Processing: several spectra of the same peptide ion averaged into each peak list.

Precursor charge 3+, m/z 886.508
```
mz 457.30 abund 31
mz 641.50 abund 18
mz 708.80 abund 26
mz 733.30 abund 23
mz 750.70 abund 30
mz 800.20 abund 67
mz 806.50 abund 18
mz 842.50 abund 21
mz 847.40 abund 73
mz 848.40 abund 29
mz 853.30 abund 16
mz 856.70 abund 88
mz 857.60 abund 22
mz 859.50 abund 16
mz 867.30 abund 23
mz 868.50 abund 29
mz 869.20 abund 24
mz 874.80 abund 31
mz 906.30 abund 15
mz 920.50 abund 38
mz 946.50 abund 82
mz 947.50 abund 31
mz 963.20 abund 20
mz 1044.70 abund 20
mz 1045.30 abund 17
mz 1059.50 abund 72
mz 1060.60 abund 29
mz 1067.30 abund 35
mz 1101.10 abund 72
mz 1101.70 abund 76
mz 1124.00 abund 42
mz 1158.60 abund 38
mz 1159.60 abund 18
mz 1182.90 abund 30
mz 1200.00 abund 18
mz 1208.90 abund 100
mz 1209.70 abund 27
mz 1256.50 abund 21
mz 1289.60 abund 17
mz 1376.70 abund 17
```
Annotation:
ion	m/z
y3 +YFK	457.30
y5 +YI	733.30
y6 +N	847.40
y7 +V	946.50
y8 +L	1059.50
y9 +V	1158.60
y10 +M	1289.60
y11 +S	1376.70
y14^2+ +KKT	867.30
y18^2+	1067.30
y19^2+ +I	1124.00
y21^2+ +GL	1208.90
b12^2+	641.50
b14^2+ +SM	750.70
b15^2+ +V	800.20
b16^2+ +L	856.70
b17^2+ +V	906.30
b18^2+ +N	963.20
b19^2+ +Y	1044.70
b20^2+ +I	1101.10
b21^2+ +Y	1182.90
b22^2+ +F	1256.50
y6 isotope	848.40
y7 isotope	947.50
y8 isotope	1060.60
y9 isotope	1159.60
Ranking:
1. IQGLITNLAKKTSMVLVNYIYFK [99%]
Formula: C125H205N29O32S
Monoisotopic mass: 2656.5026 Da
Share of listed intensity explained: 73%
Protein: Serine protease inhibitor A3N (Serpina3n, P09006)
Protein's organism: Rattus norvegicus
Order not shown by the fragments: I1-Q2, G3-L4, T6-A9, K10-T12

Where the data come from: Source species: Rattus norvegicus. The experiment used CID for fragmentation. Expect fragment mass errors of up to 0.5 m/z.